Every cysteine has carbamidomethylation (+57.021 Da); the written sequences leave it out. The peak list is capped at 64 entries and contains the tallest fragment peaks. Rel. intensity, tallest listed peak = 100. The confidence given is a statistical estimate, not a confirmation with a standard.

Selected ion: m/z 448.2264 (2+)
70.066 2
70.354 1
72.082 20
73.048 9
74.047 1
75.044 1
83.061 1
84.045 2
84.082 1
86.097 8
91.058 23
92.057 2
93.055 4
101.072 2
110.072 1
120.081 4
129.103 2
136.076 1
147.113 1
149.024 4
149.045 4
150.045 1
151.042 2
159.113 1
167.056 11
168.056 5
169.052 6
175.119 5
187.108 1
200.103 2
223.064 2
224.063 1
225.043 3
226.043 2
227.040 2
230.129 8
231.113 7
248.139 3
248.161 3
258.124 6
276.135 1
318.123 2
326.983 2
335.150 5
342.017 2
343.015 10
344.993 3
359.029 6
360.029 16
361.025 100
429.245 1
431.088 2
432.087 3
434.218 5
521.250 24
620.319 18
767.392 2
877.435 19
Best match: QFVSVCR
Conf.: almost certain, 99%
Modified residues: only the fixed ones | Molecular formula: C38H62N12O11S | Theoretical neutral mass: 894.4382 Da | Explained intensity: 25% | Bond coverage: 6 of 6 | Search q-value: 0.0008 | Order not shown by the fragments: none
Fragment annotation:
521.250  y4
72.082  imm(V)
620.319  y5
258.124  b2-H2O
434.218  y3
335.150  y2
175.119  y1
120.081  imm(F)
248.139  a2
84.045  imm(Q-NH3)
318.123  y2-NH3
101.072  a1
767.392  y6
276.135  b2

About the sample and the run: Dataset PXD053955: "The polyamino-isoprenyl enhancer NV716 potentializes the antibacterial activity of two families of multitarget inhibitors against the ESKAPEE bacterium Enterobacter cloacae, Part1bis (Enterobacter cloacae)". Sample from Enterobacter cloacae. Proteins were proteolysed with trypsin. Mass spectrometer used: Q Exactive Plus. Fragments with a clear isotope pattern were recalculated as singly charged ions.